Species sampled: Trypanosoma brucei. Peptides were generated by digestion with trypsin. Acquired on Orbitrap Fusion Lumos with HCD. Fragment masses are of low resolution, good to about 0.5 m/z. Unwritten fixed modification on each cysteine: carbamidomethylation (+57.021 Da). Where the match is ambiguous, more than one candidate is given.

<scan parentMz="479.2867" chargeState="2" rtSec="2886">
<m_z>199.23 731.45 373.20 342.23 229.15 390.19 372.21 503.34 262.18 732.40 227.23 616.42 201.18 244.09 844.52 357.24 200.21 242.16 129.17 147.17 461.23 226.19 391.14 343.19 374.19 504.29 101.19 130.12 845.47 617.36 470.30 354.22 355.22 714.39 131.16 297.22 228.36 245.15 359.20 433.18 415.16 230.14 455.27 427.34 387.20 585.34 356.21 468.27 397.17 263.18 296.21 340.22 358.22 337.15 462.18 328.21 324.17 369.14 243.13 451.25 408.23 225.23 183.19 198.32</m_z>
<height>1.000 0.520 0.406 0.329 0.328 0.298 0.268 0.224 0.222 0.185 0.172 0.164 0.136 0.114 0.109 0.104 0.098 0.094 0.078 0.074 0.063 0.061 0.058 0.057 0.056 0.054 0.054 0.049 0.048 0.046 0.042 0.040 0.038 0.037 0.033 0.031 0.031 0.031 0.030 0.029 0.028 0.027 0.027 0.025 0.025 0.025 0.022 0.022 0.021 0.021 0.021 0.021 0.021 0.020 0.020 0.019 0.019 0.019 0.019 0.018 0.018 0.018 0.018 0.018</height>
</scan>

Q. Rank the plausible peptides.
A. LIDLIQDK
How sure: almost certain
Competing matches: nothing close

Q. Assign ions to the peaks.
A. a2 = 199.23 | y6 = 731.45 | y3-NH3 = 373.20 | b3 = 342.23 | y3 = 390.19 | y3-H2O = 372.21 | y4 = 503.34 | y2 = 262.18 | y6+i = 732.40 | b2 = 227.23 | y5 = 616.42 | y2-H2O = 244.09 | y7 = 844.52 | y6-H2O^2 = 357.24 | y1-H2O = 129.17 | y1 = 147.17 | y3+i = 391.14 | y3-NH3+i = 374.19 | y4+i = 504.29 | y7+i = 845.47 | y5+i = 617.36 | parent-H2O^2 = 470.30 | y6-NH3 = 714.39 | b4 = 455.27 | a4 = 427.34

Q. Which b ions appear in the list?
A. b2, b3 and b4.

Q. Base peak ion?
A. The peak at m/z 199.23 is a2: the first 2 residues (LI), charge 1+, minus CO.